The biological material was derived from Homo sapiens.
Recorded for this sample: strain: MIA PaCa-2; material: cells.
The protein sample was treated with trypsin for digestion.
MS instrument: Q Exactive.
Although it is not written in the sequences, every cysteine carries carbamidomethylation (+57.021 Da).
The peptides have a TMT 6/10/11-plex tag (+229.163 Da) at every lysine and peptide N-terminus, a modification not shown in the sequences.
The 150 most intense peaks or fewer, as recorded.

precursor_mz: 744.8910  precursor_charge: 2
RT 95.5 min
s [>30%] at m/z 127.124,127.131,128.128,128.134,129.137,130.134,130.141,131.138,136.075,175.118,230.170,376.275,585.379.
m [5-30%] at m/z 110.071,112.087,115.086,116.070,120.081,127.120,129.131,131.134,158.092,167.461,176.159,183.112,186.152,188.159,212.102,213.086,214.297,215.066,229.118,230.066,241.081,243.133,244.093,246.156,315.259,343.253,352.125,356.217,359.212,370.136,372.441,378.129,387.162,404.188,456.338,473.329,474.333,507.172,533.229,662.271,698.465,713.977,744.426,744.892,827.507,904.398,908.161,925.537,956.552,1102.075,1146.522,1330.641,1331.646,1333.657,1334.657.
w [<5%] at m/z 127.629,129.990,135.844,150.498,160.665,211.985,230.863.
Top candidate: ILELEEENDR
Estimated probability: 0.99
PTMs: only the fixed ones; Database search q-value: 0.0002; Protein match: Golgin subfamily B member 1 (GOLGB1, Q14789); Residues: 1689-1698; Species: Homo sapiens; Stretches of unproven order: N8-D9
Identified fragments: 112.087 [imm. R-NH3]; 127.120 [reporter ion]; 127.124 [reporter ion]; 127.131 [reporter ion]; 128.128 [reporter ion]; 128.134 [reporter ion]; 129.131 [reporter ion]; 129.137 [reporter ion]; 130.134 [reporter ion]; 130.141 [reporter ion]; 131.134 [reporter ion]; 131.138 [reporter ion]; 158.092 [y(1)-NH3]; 175.118 [y(1)]; 230.170 [intact tag]; 315.259 [a(1)]; 343.253 [b(1)]; 356.217 [internal LEL]; 387.162 [y(3)-NH3]; 404.188 [y(3)]; 456.338 [b(2)]; 533.229 [y(4)]; 585.379 [b(3)]; 662.271 [y(5)]; 698.465 [b(4)]; 744.892 [prec^2]; 827.507 [b(5)]; 904.398 [y(7)]; 956.552 [b(6)]; 1146.522 [y(9)]